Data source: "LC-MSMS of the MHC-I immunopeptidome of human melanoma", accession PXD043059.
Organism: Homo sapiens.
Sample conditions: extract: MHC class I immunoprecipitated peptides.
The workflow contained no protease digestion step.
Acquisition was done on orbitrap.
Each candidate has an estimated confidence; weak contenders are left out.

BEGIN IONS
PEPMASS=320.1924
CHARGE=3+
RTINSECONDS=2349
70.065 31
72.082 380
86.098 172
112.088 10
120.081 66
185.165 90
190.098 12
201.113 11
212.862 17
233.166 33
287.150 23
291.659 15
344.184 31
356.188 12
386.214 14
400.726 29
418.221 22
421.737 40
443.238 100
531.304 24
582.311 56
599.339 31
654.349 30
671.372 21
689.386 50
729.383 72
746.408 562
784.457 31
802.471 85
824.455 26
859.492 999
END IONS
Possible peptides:
1. VLFRGGPRG: firm, 99%
PTMs: none
Chemical formula: C43H71N15O10
Calculated monoisotopic mass: 957.5508 Da
Error: +4.7 ppm
Intensity explained: 86%
Source protein: Translocon-associated protein subunit alpha (SSR1, P43307)
Protein positions: 19-27
Observed mass: 957.555 Da
Residues the ladder does not order: G6-G9
Annotated peaks: 70.065 is P immonium, 72.082 is V immonium, 86.098 is L/I immonium, 112.088 is R-NH3 immonium, 120.081 is F immonium, 185.165 is a2, 291.659 is y6-NH3++, 386.214 is y4, 418.221 is internal FRGG, 421.737 is y8-NH3++, 443.238 is y5, 582.311 is y6-NH3, 599.339 is y6, 729.383 is y7-NH3, 746.408 is y7, 859.492 is y8